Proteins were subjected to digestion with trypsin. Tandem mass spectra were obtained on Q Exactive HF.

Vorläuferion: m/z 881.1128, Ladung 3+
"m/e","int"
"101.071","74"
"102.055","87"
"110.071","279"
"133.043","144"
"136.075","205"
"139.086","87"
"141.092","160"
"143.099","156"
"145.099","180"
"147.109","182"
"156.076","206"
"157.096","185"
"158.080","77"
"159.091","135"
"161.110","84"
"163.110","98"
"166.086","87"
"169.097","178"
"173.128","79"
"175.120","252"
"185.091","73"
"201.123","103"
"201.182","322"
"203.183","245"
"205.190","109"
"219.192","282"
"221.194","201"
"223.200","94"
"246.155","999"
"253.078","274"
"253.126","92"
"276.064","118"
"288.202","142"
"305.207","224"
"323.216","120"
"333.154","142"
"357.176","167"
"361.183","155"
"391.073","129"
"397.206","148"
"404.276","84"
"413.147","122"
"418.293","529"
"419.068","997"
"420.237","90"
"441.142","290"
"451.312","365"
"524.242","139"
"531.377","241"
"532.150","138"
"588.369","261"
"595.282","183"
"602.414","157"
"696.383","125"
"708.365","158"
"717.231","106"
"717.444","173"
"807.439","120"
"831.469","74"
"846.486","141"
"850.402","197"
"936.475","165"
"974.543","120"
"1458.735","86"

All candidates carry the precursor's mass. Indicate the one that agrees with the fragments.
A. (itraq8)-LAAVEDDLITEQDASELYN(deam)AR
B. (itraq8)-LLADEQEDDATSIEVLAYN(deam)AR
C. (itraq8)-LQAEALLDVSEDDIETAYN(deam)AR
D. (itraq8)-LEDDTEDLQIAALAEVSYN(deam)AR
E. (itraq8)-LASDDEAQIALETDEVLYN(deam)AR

Choice B, (itraq8)-LLADEQEDDATSIEVLAYN(deam)AR.

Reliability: 0.99
Assignments: 101.071 immonium Q, 102.055 immonium E, 136.075 immonium Y, 175.120 y(1), 246.155 y(2), 361.183 y(3), 418.293 b(1), 524.242 y(4), 531.377 b(2), 595.282 y(5), 602.414 b(3), 708.365 y(6), 717.444 b(4), 807.439 y(7), 846.486 b(5), 936.475 y(8), 974.543 b(6)